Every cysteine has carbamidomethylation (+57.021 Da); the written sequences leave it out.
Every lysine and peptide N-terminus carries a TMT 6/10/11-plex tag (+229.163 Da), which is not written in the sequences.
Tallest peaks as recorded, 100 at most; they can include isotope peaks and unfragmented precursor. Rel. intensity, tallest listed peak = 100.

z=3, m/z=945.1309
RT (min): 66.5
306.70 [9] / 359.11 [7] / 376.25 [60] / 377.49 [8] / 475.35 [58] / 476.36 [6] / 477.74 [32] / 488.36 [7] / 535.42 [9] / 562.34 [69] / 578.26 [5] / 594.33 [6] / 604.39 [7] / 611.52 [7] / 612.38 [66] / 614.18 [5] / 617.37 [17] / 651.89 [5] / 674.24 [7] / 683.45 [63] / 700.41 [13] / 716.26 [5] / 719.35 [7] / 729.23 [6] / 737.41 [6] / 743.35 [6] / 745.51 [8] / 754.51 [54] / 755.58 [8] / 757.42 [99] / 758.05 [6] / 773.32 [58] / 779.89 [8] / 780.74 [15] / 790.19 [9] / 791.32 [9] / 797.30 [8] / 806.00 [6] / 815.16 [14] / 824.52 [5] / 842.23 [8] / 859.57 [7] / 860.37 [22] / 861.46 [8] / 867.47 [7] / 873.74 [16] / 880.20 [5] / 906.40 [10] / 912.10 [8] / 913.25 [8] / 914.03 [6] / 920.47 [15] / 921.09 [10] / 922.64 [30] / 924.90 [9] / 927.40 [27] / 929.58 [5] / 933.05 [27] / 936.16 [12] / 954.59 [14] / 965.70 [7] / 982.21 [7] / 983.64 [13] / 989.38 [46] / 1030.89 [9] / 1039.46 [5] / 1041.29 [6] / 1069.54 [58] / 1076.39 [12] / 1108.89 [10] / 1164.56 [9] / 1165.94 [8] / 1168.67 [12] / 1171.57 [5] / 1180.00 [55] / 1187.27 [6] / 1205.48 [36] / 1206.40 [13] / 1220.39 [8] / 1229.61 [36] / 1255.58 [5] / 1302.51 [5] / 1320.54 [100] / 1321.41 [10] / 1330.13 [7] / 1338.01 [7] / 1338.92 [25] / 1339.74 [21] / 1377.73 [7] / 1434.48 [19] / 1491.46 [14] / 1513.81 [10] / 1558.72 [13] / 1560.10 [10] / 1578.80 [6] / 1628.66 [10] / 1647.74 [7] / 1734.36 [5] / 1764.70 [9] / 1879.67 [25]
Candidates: {"EEEGVSESEDGGGSSVDSLAAHVK": 0.99}
Formula: C111[13C]8H191N29[15N]2O48
Monoisotopic mass: 2832.3667 Da
Explained intensity: 71%
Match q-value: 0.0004
Protein: Centrosome-associated protein ALMS1 (ALMS1, Q8TCU4)
Protein positions: 2461-2484
Protein's organism: Homo sapiens
Measured neutral mass: 2832.371 Da
Residues the ladder does not order: S8-E9
Fragment annotation: 306.70 = y3++ | 359.11 = b1 | 376.25 = y1 | 475.35 = y2 | 476.36 = y2 isotope | 477.74 = y7++ | 488.36 = b2 | 535.42 = y8++ | 594.33 = y3-H2O | 612.38 = y3 | 617.37 = b3 | 674.24 = b4 | 683.45 = y4 | 700.41 = y12++ | 754.51 = y5 | 755.58 = y5 isotope | 757.42 = y14++ | 773.32 = b5 | 780.74 = b14-H2O++ | 790.19 = b14++ | 806.00 = y15-H2O++ | 815.16 = y15++ | 824.52 = b15-H2O++ | 860.37 = b6 | 861.46 = b6 isotope | 867.47 = y6 | 873.74 = b16-H2O++ | 922.64 = y17++ | 954.59 = y7 | 989.38 = b7 | 1030.89 = y19++ | 1069.54 = y8 | 1076.39 = b8 or b20++ | 1108.89 = y21++ | 1164.56 = y22-H2O++ | 1168.67 = y9 | 1180.00 = b22++ | 1205.48 = b9 | 1206.40 = b9 isotope | 1229.61 = b23++ | 1255.58 = y10 | 1302.51 = b10-H2O | 1320.54 = b10 | 1321.41 = b10 isotope | 1434.48 = b12 | 1491.46 = b13 | 1513.81 = y14 | 1647.74 = b15-H2O | 1764.70 = b16 | 1879.67 = b17

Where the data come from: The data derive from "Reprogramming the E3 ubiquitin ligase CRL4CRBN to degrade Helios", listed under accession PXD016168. Sampled organism(s): Homo sapiens. Recorded for this sample: run type: fraction series; strain: Jurkat; material: cells; health: T-cell acute lymphoblastic leukemia cell line; time: 4 hours; tmt channels: vehicle (DMSO) x3, ALV1 1 µM, ALV2 1 µM; fraction: 2. The proteins had been digested by trypsin. The instrument in this experiment was Orbitrap Fusion Lumos; ions were fragmented by CID. Fragments were measured at unit resolution, so match them within 0.5 m/z.